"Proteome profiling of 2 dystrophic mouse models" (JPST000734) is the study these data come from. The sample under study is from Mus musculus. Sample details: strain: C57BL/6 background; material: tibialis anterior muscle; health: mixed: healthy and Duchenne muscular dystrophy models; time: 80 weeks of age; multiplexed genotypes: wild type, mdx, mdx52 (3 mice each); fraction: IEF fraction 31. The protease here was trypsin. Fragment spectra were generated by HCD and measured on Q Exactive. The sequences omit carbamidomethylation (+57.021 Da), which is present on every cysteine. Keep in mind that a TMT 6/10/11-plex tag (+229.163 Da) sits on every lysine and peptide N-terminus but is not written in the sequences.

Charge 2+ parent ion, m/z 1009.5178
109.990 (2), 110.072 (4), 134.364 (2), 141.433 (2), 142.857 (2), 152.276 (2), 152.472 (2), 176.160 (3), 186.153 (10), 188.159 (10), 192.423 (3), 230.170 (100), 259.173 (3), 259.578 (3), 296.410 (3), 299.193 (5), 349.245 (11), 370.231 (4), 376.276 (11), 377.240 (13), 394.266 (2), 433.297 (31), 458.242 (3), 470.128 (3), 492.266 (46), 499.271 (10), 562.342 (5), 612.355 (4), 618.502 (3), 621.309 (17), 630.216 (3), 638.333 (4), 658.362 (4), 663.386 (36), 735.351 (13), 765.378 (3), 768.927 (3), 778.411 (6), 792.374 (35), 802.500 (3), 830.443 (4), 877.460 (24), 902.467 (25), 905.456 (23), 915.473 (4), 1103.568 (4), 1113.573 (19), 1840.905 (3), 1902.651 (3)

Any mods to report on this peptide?
The answer is no.

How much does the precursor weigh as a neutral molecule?
2017.021 Da; that is (m/z − 1.00728) times 2.

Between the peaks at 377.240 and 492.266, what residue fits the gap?
The observed gap, 115.026, agrees with the residue mass of aspartate (D), 115.027.

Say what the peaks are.
y1 (376.276) | y2 (433.297) | y3 (562.342) | y4 (663.386) | y5 (778.411) | y6 (915.473) | y8 (1113.573) | b1 (377.240) | b2 (492.266) | b3 (621.309) | b4 (735.351) | b5 (792.374) | b6 (905.456) | a1 (349.245) | a6 (877.460) | H immonium (110.072) | intact tag (230.170)

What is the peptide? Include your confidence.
{"FDENGLPTHDTEGK": "99%"}

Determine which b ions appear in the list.
b1, b2, b3, b4, b5 and b6.